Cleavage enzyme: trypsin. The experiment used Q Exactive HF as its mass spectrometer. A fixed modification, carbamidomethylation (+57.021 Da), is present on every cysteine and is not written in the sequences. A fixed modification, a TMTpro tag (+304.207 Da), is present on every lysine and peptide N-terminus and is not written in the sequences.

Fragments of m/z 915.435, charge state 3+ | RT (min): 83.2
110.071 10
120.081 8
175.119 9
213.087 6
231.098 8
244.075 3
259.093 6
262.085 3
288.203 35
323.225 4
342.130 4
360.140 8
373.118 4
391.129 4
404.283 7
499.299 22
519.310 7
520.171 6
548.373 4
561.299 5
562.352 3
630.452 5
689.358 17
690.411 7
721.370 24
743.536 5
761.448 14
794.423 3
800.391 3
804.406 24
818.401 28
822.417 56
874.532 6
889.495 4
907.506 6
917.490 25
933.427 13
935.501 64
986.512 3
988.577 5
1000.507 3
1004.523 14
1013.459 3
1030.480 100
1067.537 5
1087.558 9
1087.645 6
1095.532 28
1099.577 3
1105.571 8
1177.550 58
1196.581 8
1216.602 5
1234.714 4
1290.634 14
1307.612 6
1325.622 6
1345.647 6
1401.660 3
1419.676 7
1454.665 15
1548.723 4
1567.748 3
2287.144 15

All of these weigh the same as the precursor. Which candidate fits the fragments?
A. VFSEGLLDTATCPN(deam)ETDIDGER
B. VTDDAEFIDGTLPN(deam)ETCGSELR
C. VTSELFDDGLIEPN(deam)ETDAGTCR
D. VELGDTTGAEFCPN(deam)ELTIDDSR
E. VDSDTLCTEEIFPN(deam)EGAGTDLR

The answer is E.

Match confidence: 99%
Identified fragments: 1030.480 (y10); 935.501 (b6); 1177.550 (y11); 822.417 (b5); 288.203 (y2); 818.401 (y8); 1095.532 (b7); 917.490 (b6-18); 721.370 (b4); 804.406 (b5-18); 689.358 (y7); 1454.665 (b10); 1290.634 (y12); 933.427 (y9); 175.119 (y1); 231.098 (int TE); 120.081 (imm(F)); 360.140 (int TEE); 1196.581 (b8); 404.283 (b1); 519.310 (b2); 1419.676 (y13); 1307.612 (b9-18); 213.087 (int PN(deam)); 259.093 (int EE); 907.506 (a6); 1325.622 (b9); 520.171 (int CTEE); 561.299 (y5); 1067.537 (a7); 342.130 (int PN(deam)E); 373.118 (int CTE-18); 391.129 (int CTE); 1548.723 (y14); 800.391 (y8-18); 244.075 (int CT-18); 1401.660 (y13-18); 794.423 (a5); 262.085 (int CT); 1567.748 (b11); 1013.459 (y10-17)